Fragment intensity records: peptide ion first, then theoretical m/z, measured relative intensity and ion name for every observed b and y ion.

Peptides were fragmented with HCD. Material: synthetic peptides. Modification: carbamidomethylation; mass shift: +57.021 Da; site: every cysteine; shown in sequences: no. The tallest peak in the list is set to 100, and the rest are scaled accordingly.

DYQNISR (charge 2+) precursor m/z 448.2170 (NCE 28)
175.119:8% (y1)
262.151:29% (y2)
279.098:17% (b2)
309.172:8% (y5(2+))
375.235:18% (y3)
390.704:4% (y6(2+))
407.156:5% (b3)
489.278:75% (y4)
521.199:4% (b4)
617.337:100% (y5)
634.283:2% (b5)
780.400:1% (y6)

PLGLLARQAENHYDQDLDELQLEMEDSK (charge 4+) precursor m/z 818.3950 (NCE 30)
147.113:18% (y1)
211.144:30% (b2)
234.145:39% (y2)
268.166:16% (b3)
349.172:20% (y3)
381.250:5% (b4)
426.194:4% (y7(2+))
478.214:22% (y4)
494.334:4% (b5)
582.330:4% (b11(2+))
607.967:23% (b16(3+))
609.255:48% (y5)
650.860:11% (b12(2+))
684.004:29% (b18(3+))
727.019:6% (b19(3+))
732.391:17% (b13(2+))
738.297:54% (y6)
789.905:23% (b14(2+))
807.400:11% (b21(3+))
851.382:74% (y7)
853.934:11% (b15(2+))
911.448:60% (b16(2+))
967.990:27% (b17(2+))
979.440:29% (y8)
1025.503:91% (b18(2+))
1058.507:6% (y27(3+))
1090.024:100% (b19(2+))
1092.524:16% (y9)
1146.566:18% (b20(2+))
1163.653:9% (b11)
1210.596:12% (b21(2+))
1300.712:9% (b12)

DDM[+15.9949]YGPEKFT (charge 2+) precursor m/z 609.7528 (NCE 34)
120.066:53% (y1)
231.061:20% (b2)
267.134:28% (y2)
311.166:1% (y5(2+))
339.676:1% (y6(2+))
378.097:100% (b3)
395.229:31% (y3)
421.208:3% (y7(2+))
494.726:2% (y8(2+))
524.271:2% (y4)
541.160:3% (b4)
598.181:8% (b5)
621.324:19% (y5)
678.346:28% (y6)
695.234:1% (b6)
824.277:4% (b7)
841.409:15% (y7)
952.372:1% (b8)
988.444:1% (y8)
1099.440:2% (b9)